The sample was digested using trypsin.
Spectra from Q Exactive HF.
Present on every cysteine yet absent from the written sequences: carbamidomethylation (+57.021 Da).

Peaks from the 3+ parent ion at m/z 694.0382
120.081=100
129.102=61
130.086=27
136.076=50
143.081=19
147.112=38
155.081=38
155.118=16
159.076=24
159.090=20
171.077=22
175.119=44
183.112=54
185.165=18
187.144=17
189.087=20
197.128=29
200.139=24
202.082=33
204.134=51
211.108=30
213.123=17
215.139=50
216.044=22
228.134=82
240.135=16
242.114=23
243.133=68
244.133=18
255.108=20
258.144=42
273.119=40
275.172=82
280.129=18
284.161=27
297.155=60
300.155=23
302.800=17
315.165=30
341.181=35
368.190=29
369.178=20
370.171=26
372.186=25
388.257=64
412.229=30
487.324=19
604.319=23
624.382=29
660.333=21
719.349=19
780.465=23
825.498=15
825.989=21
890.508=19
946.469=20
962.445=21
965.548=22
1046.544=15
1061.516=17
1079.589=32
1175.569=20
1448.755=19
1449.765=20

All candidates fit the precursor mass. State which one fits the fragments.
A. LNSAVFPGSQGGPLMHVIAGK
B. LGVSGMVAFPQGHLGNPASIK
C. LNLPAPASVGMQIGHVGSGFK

Final answer: A, LNSAVFPGSQGGPLMHVIAGK. Matched b and y ions stand at 11 for A, 1 for B and 2 for C.

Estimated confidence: secure
What each peak is: 147.112 (y1), 204.134 (y2), 275.172 (y3), 388.257 (y4), 487.324 (y5), 624.382 (y6), 965.548 (y9), 1079.589 (y11), 1448.755 (y15), 228.134 (b2), 315.165 (b3), 129.102 (y1-H2O), 130.086 (y1-NH3), 258.144 (y3-NH3), 211.108 (b2-NH3), 297.155 (b3-H2O), 368.190 (b4-H2O), 369.178 (b4-NH3), 200.139 (a2), 155.081 (PG internal), 159.076 (SA internal), 202.082 (NS internal), 242.114 (PGS internal), 255.108 (NSA-H2O internal), 273.119 (NSA internal), 370.171 (PGSQ internal), 372.186 (NSAV internal), 120.081 (immonium F), 1449.765 (y15 M+1)